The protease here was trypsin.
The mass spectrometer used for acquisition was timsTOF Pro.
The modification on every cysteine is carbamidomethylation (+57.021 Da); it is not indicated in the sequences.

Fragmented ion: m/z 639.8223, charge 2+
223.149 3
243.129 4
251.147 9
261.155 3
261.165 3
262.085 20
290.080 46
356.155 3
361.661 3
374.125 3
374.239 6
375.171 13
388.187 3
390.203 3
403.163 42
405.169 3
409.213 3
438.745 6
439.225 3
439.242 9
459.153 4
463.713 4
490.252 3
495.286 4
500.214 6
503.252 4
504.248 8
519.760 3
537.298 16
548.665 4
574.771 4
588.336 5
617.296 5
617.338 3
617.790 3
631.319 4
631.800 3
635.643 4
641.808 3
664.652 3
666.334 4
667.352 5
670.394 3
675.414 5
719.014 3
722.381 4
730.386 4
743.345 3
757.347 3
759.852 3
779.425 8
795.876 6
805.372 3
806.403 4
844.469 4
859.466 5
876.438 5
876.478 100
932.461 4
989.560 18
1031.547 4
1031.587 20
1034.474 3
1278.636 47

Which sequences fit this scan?
CEIPLEYINK
Probability correct: 0.99
Lower-ranked matches: n/a

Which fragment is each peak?
y2 = 261.155; y3 = 374.239; y4 = 537.298; y5 = 666.334; y6 = 779.425; y7 = 876.478; y7^2+ = 438.745; y8 = 989.560; y8^2+ = 495.286; b2 = 290.080; b3 = 403.163; b4 = 500.214; y7-NH3 = 859.466; a2 = 262.085; a3 = 375.171; prec = 1278.636

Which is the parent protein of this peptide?
DNA topoisomerase 2 (TOP2, P06786), residues 381 to 390.

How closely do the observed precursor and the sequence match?
The computed m/z is 639.8236; the error is therefore -2.0 ppm.